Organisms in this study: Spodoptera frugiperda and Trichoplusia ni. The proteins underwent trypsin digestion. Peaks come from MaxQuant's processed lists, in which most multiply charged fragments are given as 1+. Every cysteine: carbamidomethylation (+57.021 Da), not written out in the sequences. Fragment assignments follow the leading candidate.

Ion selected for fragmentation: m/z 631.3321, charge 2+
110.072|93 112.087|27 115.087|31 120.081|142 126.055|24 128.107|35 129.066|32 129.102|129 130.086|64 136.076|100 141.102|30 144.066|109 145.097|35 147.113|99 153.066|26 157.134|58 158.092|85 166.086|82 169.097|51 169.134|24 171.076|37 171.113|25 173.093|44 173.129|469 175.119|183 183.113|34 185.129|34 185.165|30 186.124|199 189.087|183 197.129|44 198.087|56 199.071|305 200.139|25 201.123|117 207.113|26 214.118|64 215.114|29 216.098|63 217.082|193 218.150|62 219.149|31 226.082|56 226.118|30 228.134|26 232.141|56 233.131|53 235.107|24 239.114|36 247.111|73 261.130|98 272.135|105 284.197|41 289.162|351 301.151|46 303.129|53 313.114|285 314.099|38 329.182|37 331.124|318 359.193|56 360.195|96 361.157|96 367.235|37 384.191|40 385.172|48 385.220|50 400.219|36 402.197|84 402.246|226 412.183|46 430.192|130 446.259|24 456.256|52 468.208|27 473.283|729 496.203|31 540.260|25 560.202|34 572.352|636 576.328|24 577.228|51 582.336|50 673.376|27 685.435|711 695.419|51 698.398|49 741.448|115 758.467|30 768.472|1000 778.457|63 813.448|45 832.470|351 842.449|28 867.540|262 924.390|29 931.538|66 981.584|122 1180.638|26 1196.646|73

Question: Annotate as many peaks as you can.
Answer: 175.119 = y1; 232.141 = y2; 289.162 = y3; 402.246 = y4; 473.283 = y5; 572.352 = y6; 685.435 = y7; 832.470 = y8; 931.538 = y9; 217.082 = b2; 331.124 = b3; 430.192 = b4; 577.228 = b5; 158.092 = y1-NH3; 215.114 = y2-NH3; 272.135 = y3-NH3; 385.220 = y4-NH3; 456.256 = y5-NH3; 768.472 = y8-CH4SO; 867.540 = y9-CH4SO; 981.584 = y10-CH4SO; 199.071 = b2-H2O; 313.114 = b3-H2O; 314.099 = b3-NH3; 412.183 = b4-H2O; 560.202 = b5-NH3; 189.087 = a2; 303.129 = a3; 402.197 = a4; 157.134 = AL-CO internal; 171.113 = VA internal; 185.129 = AL internal; 186.124 = NV-CO internal; 198.087 = TN-H2O internal; 214.118 = NV internal; 216.098 = TN internal; 228.134 = LGG internal; 247.111 = VM[Oxidation] internal; 284.197 = LVA internal; 360.195 = VM[Oxidation]L internal; 361.157 = NVM[Oxidation] internal; 112.087 = R-NH3 immonium

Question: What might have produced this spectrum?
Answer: DTNVM[Oxidation]LVALGGR [firm]

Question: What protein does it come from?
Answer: Protein mini spindles isoform X1 (LOC118270971, A0A9R0DS53, Spodoptera frugiperda), residues 333 to 344; number of other genes with the same peptide: 3.